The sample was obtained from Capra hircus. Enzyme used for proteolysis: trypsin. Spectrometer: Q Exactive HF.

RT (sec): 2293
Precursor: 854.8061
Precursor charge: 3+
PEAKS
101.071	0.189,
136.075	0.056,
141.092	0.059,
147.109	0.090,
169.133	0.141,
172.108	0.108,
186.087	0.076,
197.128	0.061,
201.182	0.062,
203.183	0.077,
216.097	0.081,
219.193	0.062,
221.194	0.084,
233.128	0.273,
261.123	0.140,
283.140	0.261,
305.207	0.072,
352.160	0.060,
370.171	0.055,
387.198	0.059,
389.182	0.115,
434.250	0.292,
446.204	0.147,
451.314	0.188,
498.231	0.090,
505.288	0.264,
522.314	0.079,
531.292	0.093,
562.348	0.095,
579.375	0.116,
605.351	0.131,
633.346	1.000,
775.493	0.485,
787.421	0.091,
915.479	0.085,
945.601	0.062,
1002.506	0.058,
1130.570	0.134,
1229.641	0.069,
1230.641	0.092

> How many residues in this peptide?
18 residues long.

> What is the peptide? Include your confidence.
(itraq8)-EAQPGQSQVPYQGLPVQK(itraq8) (confident, 99%)

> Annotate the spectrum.
imm. Q 101.071, imm. Y 136.075, internal VP-28 169.133, internal GQ 186.087, internal VP 197.128, internal QS 216.097, internal PY-28 233.128, internal PY 261.123, internal QPG 283.140, internal PGQS 370.171, internal PYQ 389.182, b1 434.250, internal PYQG 446.204, y1 451.314, internal PGQSQ 498.231, b2 505.288, y2-17 562.348, y2 579.375, a3 605.351, b3 633.346, y4 775.493, b5 787.421, b6 915.479, y6 945.601, b7 1002.506, b8 1130.570, b9 1229.641, b9 isotope 1230.641

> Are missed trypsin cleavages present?
Zero missed sites.